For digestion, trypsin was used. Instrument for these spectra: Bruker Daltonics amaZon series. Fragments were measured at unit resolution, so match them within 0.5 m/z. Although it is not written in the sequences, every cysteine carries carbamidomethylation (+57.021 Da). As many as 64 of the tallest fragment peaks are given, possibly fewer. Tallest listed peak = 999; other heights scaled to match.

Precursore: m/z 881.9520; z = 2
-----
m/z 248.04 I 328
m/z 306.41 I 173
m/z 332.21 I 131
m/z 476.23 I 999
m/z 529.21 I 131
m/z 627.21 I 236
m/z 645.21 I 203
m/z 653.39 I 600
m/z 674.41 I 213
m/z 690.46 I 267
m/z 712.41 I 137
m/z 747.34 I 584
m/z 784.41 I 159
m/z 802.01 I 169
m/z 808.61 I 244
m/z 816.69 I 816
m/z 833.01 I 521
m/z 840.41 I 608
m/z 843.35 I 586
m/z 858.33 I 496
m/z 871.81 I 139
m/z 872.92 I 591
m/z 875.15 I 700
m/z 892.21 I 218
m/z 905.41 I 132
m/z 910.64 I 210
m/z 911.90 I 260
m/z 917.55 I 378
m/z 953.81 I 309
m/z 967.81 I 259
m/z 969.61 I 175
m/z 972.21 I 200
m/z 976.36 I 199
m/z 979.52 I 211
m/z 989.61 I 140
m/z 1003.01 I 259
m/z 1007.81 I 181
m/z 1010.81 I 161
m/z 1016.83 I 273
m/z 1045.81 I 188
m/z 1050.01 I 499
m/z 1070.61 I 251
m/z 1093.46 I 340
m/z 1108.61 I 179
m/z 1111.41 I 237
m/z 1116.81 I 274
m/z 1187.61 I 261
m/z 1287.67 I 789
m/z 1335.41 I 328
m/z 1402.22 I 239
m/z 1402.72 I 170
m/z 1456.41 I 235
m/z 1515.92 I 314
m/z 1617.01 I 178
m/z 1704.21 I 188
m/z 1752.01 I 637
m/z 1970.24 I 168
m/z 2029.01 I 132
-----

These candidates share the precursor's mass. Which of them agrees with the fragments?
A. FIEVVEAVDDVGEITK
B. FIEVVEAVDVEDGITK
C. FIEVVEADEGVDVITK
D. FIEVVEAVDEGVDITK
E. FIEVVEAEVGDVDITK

E fits best. Matching the b and y ions to the spectrum gives 6 for A, 6 for B, 6 for C, 8 for D and 11 for E.

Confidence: very high, 98%
Assigned peaks: 248.04: y2; 476.23: y4; 690.46: y6; 747.34: y7; 808.61: y15++; 872.92: precursor-H2O++; 917.55: b8; 1287.67: b12; 1402.72: b13; 1515.92: b14; 1617.01: b15